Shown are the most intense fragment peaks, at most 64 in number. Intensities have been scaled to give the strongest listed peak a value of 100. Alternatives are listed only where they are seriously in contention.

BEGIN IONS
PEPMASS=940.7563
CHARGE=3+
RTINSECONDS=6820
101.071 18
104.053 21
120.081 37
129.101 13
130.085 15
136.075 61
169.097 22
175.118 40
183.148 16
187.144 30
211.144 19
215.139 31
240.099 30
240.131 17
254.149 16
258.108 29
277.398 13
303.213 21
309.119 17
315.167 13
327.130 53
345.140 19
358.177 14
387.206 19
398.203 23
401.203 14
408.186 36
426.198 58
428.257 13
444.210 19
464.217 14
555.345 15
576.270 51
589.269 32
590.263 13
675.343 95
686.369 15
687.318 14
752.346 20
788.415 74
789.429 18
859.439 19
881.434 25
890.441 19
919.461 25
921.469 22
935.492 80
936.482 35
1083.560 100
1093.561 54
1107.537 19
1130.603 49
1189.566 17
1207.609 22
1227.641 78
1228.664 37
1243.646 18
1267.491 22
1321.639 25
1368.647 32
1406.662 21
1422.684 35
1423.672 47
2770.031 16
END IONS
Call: EQSVYMGDMPLM(+15.99)TNNGTFIVNGTER (0.80); else EQSVYMGDM(+15.99)PLMTNNGTFIVNGTER (0.10); else EQSVYM(+15.99)GDMPLMTNNGTFIVNGTER (0.05)
The doubt is over which residue is modified.
Identified fragments for the first candidate: 101.071: immonium Q | 104.053: immonium M | 120.081: immonium F | 136.075: immonium Y | 175.118: y1 | 183.148: internal PL-CO | 211.144: internal PL | 240.099: b2-H2O | 258.108: b2 | 315.167: internal QSV | 327.130: b3-H2O | 345.140: b3 | 358.177: internal PLM(+15.99) | 387.206: y3-H2O | 426.198: b4-H2O | 444.210: b4 | 576.270: y5 | 589.269: b5-H2O | 675.343: y6 | 788.415: y7 | 881.434: y16-H2O^2 | 890.441: y16^2 | 935.492: y8 | 1093.561: y10 | 1207.609: y11 | 1321.639: y12 | 1422.684: y13

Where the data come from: Protease for the digest: trypsin. Note that the data were acquired on Orbitrap Exploris 480 with HCD fragmentation.